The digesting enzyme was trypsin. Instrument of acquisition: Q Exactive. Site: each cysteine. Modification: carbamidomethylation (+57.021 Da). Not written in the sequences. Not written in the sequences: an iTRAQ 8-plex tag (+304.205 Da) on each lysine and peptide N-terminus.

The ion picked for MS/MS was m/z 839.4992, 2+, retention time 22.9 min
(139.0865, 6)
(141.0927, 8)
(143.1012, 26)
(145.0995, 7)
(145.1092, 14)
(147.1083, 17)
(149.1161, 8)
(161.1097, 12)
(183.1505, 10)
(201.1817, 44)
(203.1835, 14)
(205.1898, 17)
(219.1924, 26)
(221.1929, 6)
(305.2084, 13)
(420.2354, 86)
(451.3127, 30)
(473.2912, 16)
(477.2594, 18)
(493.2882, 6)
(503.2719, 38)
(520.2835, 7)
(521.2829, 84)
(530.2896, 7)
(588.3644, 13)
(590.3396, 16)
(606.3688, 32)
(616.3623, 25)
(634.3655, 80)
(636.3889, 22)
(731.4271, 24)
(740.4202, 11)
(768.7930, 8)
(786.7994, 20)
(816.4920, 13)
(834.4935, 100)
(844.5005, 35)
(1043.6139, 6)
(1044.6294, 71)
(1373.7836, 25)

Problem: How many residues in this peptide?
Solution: It has 11 residues.

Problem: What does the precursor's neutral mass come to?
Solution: 1676.984 Da = 2 × (m/z − 1.00728).

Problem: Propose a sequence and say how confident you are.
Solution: DTIPIPTGGAK
Est. probability: 99%
Not ruled out: -

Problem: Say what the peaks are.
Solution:
ion	m/z
intact tag	305.2084
b1	420.2354
y1	451.3127
a2	493.2882
b2-H2O	503.2719
b2	521.2829
a3	606.3688
b3-H2O	616.3623
b3	634.3655
y4	636.3889
b4	731.4271
y6-H2O	816.4920
y6	834.4935
b5	844.5005
y8	1044.6294